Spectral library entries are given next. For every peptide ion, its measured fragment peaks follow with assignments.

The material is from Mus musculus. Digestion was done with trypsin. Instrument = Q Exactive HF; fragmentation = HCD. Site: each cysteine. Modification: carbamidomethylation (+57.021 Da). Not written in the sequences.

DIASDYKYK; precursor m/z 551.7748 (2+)
84.081 31 imm(K-NH3)
86.097 96 imm(L/I)
129.102 117 y1-H2O
130.086 14 y1-NH3
136.075 36 imm(Y)
141.102 34
147.113 31 y1
156.102 28
157.134 33 int IA-CO
159.076 11 int AS
183.113 34
185.129 12 int IA
201.123 999 a2
229.092 11
229.118 260 b2
256.093 16 int ASD-H2O
274.103 34 int ASD
292.166 53 y2-H2O
300.155 33 b3
303.960 19
310.176 43 y2
402.199 31 y6^2
409.173 39
437.166 24 int ASDY
437.719 56 y7^2
438.273 30 y3
565.259 22
591.272 14
601.333 71 y4
657.295 14
710.311 17
716.355 45 y5
728.328 42
803.392 119 y6
805.383 14
856.416 23 y7-H2O
874.430 319 y7
920.394 15
Probability correct: 99%

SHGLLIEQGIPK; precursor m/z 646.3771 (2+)
101.071 118 imm(Q)
102.056 79 imm(E)
110.072 139 imm(H)
120.081 94
129.103 732 y1-H2O
130.087 108 y1-NH3
136.076 244
143.118 116
147.113 336 y1
171.113 165
173.129 67
175.119 186
185.165 90
187.144 141
197.129 98
201.124 70
207.113 98
208.072 66
215.139 155
225.099 342 b2
226.120 77
226.156 76 y2-H2O
235.108 203
242.188 85
244.166 450 y2
260.197 198
282.121 108 b3
284.196 185
318.145 275
336.155 332
341.223 86
361.245 230
362.248 261
367.236 235
368.237 343
385.245 167
386.249 309
386.709 72
395.205 93 b4
422.260 309
431.232 99 b8-NH3^2
453.326 71
475.335 191
478.803 65
481.322 209
508.290 79 b5
521.258 213
531.308 65
627.435 135
637.335 64
658.365 132
689.362 88
771.444 133
784.446 69
799.385 84
843.513 999
897.544 66 y8
900.492 88
935.504 119 b9
936.486 79
1047.577 156
1057.646 85
1067.649 159 y10
1162.582 166
Probability correct: 90%

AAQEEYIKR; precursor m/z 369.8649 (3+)
84.045 168 imm(E-H2O)
84.081 40 imm(K-NH3)
86.097 85 imm(L/I)
89.072 82
90.369 17
91.341 19
92.592 21
93.046 23
101.072 127 imm(Q)
102.055 103 imm(E)
113.534 23
115.087 805 a2
120.019 22
129.103 80
136.076 285 imm(Y)
143.082 378 b2
166.051 23
175.119 394 y1
175.135 28
183.077 126
195.077 81
200.103 171 int AQ
212.104 69
212.144 19
212.281 58
213.088 60
230.114 58 int QE-CO
231.098 28
240.099 62 int QE-H2O
241.081 106
258.109 62 int QE
286.187 44 y2-NH3
290.185 188 y4^2
303.214 331 y2
303.956 40
310.827 39
316.503 66
345.702 132 y5-H2O^2
346.195 27 y5-NH3^2
352.113 39
354.706 79 y5^2
401.217 30
410.223 226 y6-H2O^2
416.298 287 y3
419.229 97 y6^2
458.188 26 int AQEE
465.247 76
465.741 108
466.236 43
474.252 642 y7-H2O^2
474.746 999 y7-NH3^2
483.260 40 y7^2
501.253 204
505.191 35
518.777 106 y8^2
532.201 30
533.190 60
579.362 356 y4
690.392 36 y5-H2O
691.380 27 y5-NH3
708.404 336 y5
819.438 27 y6-H2O
837.448 284 y6
948.482 34 y7-NH3
Probability correct: 99%

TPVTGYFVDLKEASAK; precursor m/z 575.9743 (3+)
120.081 854 imm(F)
129.103 999 y1-H2O
130.087 289 y1-NH3
136.076 729 imm(Y)
147.113 393 y1
155.081 151
159.077 210 int TG
169.134 599 int PV-CO
171.113 521 a2
173.129 261
175.119 165
185.165 215
187.144 216
197.129 277 int PV
199.108 384 b2
201.123 247 y2-NH3
202.083 277
215.139 133
218.150 128 y2
231.115 135
240.136 132
242.149 142
280.167 130 b3-H2O
298.176 261 b3
299.174 148
322.140 343 int TGY
357.250 409
368.159 133 int GYF
373.724 330 y7^2
376.222 175 y4
422.215 234
431.238 124 y8^2
433.232 141
461.741 204
487.255 158 y5-H2O
505.262 429 y5
518.260 119 int PVTGY
542.292 158 y15^3
542.625 180 y15^3+i
554.310 193 y10^2
633.359 372 y6
635.835 206 y11^2
637.803 122
645.366 126
655.318 396
663.320 163
664.347 326 y12^2
687.339 209
714.873 778 y13^2
743.879 492
746.447 276 y7
764.406 301 y14^2
768.397 137
782.428 177
804.460 314
853.469 175
861.467 733 y8
865.455 182 b8
879.430 128
922.473 418
951.532 202
960.538 535 y9
1107.606 470 y10
1327.687 127 y12
Probability correct: 99%